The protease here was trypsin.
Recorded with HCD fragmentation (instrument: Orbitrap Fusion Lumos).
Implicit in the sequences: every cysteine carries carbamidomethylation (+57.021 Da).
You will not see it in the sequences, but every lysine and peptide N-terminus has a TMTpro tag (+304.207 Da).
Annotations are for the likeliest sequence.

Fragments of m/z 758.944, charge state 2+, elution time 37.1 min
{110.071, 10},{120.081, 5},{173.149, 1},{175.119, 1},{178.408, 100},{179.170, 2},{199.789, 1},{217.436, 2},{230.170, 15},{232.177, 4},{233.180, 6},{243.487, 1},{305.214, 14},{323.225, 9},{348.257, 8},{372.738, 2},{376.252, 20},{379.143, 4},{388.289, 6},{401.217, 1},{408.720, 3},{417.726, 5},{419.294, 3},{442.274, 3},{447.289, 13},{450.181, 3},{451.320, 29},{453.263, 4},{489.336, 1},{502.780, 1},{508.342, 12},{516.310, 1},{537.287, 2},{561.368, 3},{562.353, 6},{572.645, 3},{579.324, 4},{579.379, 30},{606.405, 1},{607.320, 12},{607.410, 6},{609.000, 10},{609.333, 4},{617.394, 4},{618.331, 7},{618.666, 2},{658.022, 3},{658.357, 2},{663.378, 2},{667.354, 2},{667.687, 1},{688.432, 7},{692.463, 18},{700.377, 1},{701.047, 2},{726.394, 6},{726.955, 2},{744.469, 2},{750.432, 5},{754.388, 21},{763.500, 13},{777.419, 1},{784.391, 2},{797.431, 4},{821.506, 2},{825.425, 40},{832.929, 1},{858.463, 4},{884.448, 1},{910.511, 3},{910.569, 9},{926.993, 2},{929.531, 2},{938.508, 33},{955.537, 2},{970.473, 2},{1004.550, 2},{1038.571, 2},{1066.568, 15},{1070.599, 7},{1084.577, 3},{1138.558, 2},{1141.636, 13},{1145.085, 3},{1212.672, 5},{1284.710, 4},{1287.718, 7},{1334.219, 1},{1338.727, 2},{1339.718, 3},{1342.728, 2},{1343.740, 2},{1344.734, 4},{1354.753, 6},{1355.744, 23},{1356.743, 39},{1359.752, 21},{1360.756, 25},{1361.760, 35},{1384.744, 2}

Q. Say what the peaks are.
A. 120.081 imm F, 305.214 cleaved tag, 348.257 a_1, 376.252 b_1, 379.143 int. ACF, 419.294 a_2, 447.289 b_2, 450.181 int. ACFA, 451.320 y_1, 561.368 y_2-H2O, 562.353 y_2-NH3, 579.324 a_3, 579.379 y_2, 607.320 b_3, 692.463 y_3, 726.394 a_4, 750.432 precursor-NH3^2, 754.388 b_4, 763.500 y_4, 797.431 a_5, 825.425 b_5, 910.511 a_6, 910.569 y_5, 938.508 b_6, 1038.571 a_7, 1066.568 b_7, 1070.599 y_6, 1141.636 y_7

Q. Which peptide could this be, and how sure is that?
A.
  AACFAIQK: 99%

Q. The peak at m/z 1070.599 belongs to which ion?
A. The ion at m/z 1070.599 is y_6, corresponding to the last 6 residues (CFAIQK), charge 1+.